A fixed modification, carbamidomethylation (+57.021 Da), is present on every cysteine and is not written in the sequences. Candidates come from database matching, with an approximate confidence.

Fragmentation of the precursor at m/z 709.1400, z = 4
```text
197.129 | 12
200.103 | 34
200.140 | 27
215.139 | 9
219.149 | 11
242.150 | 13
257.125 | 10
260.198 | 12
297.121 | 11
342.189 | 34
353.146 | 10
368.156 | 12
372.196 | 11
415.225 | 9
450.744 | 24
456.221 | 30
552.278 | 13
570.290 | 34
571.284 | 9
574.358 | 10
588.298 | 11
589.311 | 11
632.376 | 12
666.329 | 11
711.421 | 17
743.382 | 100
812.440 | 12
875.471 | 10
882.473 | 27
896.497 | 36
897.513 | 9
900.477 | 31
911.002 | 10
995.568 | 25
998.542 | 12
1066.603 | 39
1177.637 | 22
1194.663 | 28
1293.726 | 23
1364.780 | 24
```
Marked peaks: 260.198 is y2 +LK, 574.358 is y5 +SNI, 711.421 is y6 +H, 896.497 is y8 +NA, 995.568 is y9 +V, 1066.603 is y10 +A, 1194.663 is y11 +Q, 1293.726 is y12 +V, 1364.780 is y13 +A, 875.471 is y17^2+, 588.298 is b6, 900.477 is b9 +LQA, 1177.637 is y11-17, 570.290 is b6-18, 882.473 is b9-18, 197.129 is TL-18 internal, 200.103 is QA internal, 215.139 is TL internal, 242.150 is LQ internal
Shortlist: {"QTASVTLQAIAAQN(+0.98)AAVQAVNAHSNILK": 0.50, "QTASVTLQAIAAQ(+0.98)NAAVQAVNAHSNILK": 0.30, "QTASVTLQAIAAQNAAVQAVNAHSNILK via the M+1 peak": 0.05}
Source protein: MICOS complex subunit MIC60 (IMMT, Q16891)
Residues: 230-257
Taxon: Homo sapiens
Measured neutral mass: 2832.531 Da

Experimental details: Sample origin: Homo sapiens. The sample: material: colon mucosa biopsy (sigmoid); clinical group: healthy control; method: nanoLC C18, Q Exactive Plus, positive DDA, label-free. The sample was digested using trypsin. The spectra were recorded with HCD fragmentation.